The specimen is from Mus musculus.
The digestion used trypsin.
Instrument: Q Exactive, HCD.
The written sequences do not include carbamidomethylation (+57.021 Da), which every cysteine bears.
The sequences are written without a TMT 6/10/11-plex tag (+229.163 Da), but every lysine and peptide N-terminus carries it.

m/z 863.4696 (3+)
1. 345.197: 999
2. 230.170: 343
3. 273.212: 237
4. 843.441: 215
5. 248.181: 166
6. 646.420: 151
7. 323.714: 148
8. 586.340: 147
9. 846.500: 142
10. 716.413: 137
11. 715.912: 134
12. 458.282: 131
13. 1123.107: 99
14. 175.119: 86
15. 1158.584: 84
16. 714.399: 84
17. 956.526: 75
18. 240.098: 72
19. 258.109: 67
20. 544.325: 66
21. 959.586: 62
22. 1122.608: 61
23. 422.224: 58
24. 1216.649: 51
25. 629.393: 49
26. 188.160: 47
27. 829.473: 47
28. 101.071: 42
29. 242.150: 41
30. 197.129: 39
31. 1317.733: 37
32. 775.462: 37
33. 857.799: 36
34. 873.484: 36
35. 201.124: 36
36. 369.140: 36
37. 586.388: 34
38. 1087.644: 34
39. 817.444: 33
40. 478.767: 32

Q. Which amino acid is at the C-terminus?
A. Arginine [R].

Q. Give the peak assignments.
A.
101.071,immonium Q
175.119,y1
201.124,internal IS
230.170,tag ion
240.098,internal QE-H2O
242.150,internal LQ
258.109,internal QE
323.714,y4++
345.197,b1
458.282,b2
544.325,y8++
586.340,b3
629.393,y4-NH3
646.420,y4
714.399,b4
715.912,y11++
716.413,y11++ M+1
775.462,y5
829.473,y6-NH3
843.441,b5
846.500,y6
857.799,precursor-NH3+++
873.484,y14++
956.526,b6
959.586,y7
1087.644,y8
1122.608,y18++
1123.107,y18++ M+1
1158.584,b8
1317.733,y10

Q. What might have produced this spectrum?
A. N(deam)LQQEISDLTEQIAEGGKR
Reliability: firm, 99%

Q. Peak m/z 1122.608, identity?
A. What appears at m/z 1122.608 is y18++, namely the last 18 residues (LQQEISDLTEQIAEGGKR), charge 2+.